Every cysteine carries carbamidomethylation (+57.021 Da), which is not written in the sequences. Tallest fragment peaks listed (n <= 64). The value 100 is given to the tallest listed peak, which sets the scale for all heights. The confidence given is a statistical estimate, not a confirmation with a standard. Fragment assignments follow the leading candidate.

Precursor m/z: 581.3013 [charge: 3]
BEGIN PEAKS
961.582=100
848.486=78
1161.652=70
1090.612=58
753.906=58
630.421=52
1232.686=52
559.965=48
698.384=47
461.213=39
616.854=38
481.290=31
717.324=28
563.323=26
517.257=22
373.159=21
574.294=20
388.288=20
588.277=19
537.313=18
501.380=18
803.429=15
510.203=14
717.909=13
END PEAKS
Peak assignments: y3 388.288 | y4 501.380 | y5 630.421 | y6 848.486 | y7 961.582 | y7^2 481.290 | y8 1090.612 | y9 1161.652 | y10 1232.686 | y10^2 616.854 | y11^2 698.384 | b4 510.203 | y12-NH3^2 753.906 | b6-CH4SO 588.277 | b7-CH4SO 717.324 | prec-CH4SO^3 559.965
Putative IDs: {"M(ox)AQYAAELW(diox)ELLKK": "90%"}
Mods: oxidation on M1 and dioxidation on W9 | Calculated monoisotopic mass: 1740.8757 Da | Precursor error: +3.7 ppm | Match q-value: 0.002

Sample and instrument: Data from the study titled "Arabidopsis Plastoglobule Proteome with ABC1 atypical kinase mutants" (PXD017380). Biological source: Arabidopsis thaliana. The proteins were cleaved with trypsin. Tandem mass spectra were obtained on Q Exactive.